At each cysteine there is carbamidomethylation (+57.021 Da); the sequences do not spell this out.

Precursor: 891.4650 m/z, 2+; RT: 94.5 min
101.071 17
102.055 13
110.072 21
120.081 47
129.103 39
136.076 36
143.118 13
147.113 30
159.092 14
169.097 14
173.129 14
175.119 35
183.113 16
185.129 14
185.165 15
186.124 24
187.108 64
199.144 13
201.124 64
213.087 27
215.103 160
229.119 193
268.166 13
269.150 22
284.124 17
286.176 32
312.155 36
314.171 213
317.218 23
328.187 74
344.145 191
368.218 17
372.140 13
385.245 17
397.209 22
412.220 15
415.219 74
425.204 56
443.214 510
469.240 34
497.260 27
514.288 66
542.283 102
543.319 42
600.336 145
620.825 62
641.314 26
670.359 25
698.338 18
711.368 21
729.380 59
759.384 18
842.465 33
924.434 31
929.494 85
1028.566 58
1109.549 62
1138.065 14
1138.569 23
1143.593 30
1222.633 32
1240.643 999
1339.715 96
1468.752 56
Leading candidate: VDVEVPDVSLEGPEGKL
Chance of being right: 0.99
Mods: none | Calculated mass: 1780.9095 Da | Matched intensity: 86% | Cleavages seen: 12 of 16 | From protein: Neuroblast differentiation-associated protein AHNAK (AHNAK, Q09666) | Order not shown by the fragments: V1-D2, P13-E14, G15-L17
Fragment assignments:
317.218 → y3
543.319 → y5
600.336 → y6
729.380 → y7
842.465 → y8
929.494 → y9
1028.566 → y10
1143.593 → y11
1240.643 → y12
620.825 → y12++
1339.715 → y13
670.359 → y13++
1468.752 → y14
215.103 → b2
314.171 → b3
443.214 → b4
542.283 → b5
711.368 → y7-H2O
1222.633 → y12-H2O
425.204 → b4-H2O
187.108 → a2
286.176 → a3
415.219 → a4
514.288 → a5
173.129 → internal SL-CO
183.113 → internal SL-H2O
186.124 → internal GK
201.124 → internal SL
213.087 → internal PD
229.119 → internal VE
284.124 → internal EGP
312.155 → internal VPD
328.187 → internal VEV
344.145 → internal DVE
397.209 → internal LEGP
412.220 → internal PEGK
641.314 → internal PDVSLE
102.055 → imm(E)

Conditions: The sample was taken from Homo sapiens. The sample: material: saliva; clinical group: healthy; fraction: 5. How were the ions fragmented? By HCD.